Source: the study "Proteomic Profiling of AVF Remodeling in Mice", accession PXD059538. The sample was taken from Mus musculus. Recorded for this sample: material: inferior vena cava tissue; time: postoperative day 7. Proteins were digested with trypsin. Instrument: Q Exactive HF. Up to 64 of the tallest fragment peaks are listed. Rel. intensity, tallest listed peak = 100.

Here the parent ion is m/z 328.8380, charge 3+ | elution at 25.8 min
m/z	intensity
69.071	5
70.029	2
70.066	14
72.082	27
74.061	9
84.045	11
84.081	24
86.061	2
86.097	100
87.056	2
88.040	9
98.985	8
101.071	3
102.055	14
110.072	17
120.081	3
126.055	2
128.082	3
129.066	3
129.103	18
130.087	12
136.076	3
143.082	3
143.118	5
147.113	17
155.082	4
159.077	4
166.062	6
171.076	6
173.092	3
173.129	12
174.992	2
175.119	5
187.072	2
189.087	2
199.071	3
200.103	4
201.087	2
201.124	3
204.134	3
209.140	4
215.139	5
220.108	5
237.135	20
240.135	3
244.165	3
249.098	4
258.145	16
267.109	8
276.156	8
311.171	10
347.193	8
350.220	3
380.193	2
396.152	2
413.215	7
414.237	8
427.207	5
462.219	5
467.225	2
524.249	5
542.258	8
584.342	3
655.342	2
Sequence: IESLEHEK
Match probability: 0.99
Molecular formula: C42H69N11O16; Theoretical neutral mass: 983.4924 Da; Share of listed intensity explained: 60%; Bond coverage: 5 of 7; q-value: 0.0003; Neutral mass: 983.492 Da
Ions assigned: 74.061 is y1++, 84.045 is Imm-E-H2O, 84.081 is Imm-K-NH3, 86.097 is Imm-L/I, 102.055 is Imm-E, 110.072 is Imm-H, 129.103 is y1-H2O+, 130.087 is y1-NH3+, 147.113 is y1+, 173.129 is internal SL-CO, 201.124 is internal SL, 215.139 is a2+, 249.098 is internal EH-H2O, 258.145 is y2-H2O+, 267.109 is internal EH, 276.156 is y2+, 380.193 is internal LEH, 396.152 is internal EHE, 413.215 is y3+, 427.207 is y7-H2O++, 467.225 is internal SLEH, 524.249 is y4-H2O+, 542.258 is y4+, 655.342 is y5+